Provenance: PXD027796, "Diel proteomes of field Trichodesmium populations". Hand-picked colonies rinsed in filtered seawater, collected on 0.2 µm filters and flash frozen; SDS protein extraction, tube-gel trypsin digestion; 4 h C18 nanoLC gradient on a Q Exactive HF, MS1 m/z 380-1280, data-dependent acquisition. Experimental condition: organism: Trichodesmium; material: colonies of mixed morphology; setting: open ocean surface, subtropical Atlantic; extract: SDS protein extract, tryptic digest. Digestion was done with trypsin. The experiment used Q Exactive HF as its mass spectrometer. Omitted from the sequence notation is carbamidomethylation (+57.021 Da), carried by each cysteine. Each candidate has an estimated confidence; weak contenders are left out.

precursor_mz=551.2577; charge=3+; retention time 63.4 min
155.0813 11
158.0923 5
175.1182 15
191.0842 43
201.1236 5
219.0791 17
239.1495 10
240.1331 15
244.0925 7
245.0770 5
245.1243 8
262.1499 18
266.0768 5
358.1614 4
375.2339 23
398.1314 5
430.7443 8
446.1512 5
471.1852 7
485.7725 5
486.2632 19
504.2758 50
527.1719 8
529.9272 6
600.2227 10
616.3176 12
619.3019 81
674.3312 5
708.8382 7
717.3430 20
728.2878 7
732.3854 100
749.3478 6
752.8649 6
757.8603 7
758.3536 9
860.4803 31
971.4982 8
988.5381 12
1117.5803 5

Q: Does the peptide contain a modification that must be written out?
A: Yes. Present: oxidation on M1.

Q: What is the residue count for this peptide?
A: Length: 14 residues.

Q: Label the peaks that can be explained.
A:
- y1, 175.1182
- y2, 262.1499
- y3, 375.2339
- y4, 504.2758
- y5, 619.3019
- y6, 732.3854
- y7, 860.4803
- y7^2+, 430.7443
- y8, 988.5381
- y9, 1117.5803
- y10^2+, 616.3176
- y12^2+, 717.3430
- y13^2+, 752.8649
- b2, 219.0791
- y1-NH3, 158.0923
- y2-NH3, 245.1243
- y4-H2O, 486.2632
- y8-H2O^2+, 485.7725
- b2-CH4SO, 155.0813
- b5-CH4SO, 471.1852
- b6-CH4SO, 600.2227
- a2, 191.0842
- precursor-CH4SO^3+, 529.9272
- internal LS, 201.1236
- internal NE, 244.0925
- internal DE, 245.0770
- internal LDE, 358.1614
- internal SDNE, 446.1512

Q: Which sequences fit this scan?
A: M[Oxidation]ASDNEQKLDELSR (0.99)